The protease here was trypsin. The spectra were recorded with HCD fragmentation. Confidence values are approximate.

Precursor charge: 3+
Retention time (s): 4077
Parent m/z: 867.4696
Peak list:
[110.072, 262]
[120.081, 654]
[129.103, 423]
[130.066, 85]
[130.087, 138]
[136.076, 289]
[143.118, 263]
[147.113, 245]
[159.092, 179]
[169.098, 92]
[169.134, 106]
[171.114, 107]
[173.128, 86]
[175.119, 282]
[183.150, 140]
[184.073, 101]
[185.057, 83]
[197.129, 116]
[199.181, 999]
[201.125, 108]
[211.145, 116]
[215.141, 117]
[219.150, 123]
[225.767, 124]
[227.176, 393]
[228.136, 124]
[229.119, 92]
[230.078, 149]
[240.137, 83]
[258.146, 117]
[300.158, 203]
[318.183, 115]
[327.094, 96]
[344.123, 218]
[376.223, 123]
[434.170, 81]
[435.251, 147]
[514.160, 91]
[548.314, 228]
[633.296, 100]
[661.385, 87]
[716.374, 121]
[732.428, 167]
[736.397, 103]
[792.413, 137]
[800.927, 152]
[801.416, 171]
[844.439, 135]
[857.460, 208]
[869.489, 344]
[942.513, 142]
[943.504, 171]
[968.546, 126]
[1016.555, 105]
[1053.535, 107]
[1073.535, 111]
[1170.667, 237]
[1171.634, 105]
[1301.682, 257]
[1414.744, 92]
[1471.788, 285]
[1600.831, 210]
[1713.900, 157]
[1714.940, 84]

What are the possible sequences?
- IINDNFGIIEGLMTTVHAITATQK (high)

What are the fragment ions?
110.072 Imm-H | 120.081 Imm-F | 129.103 y1-H2O | 130.087 y1-NH3 | 143.118 internal GI-CO | 147.113 y1 | 171.114 internal GI | 173.128 internal TV-CO | 197.129 internal IT-H2O | 199.181 a2 | 201.125 internal TV | 215.141 internal IT | 227.176 b2 | 228.136 internal IN | 230.078 internal ND | 258.146 y2-NH3 | 318.183 internal FGI | 376.223 y3 | 434.170 internal DNFG | 435.251 y8++ | 548.314 y5 | 661.385 y6 | 732.428 y7 | 736.397 y14++ | 792.413 y15-NH3++ | 800.927 y15++ | 857.460 y16++ | 869.489 y8 | 942.513 y18++ | 968.546 y9 | 1170.667 y11 | 1301.682 y12 | 1471.788 y14 | 1600.831 y15 | 1713.900 y16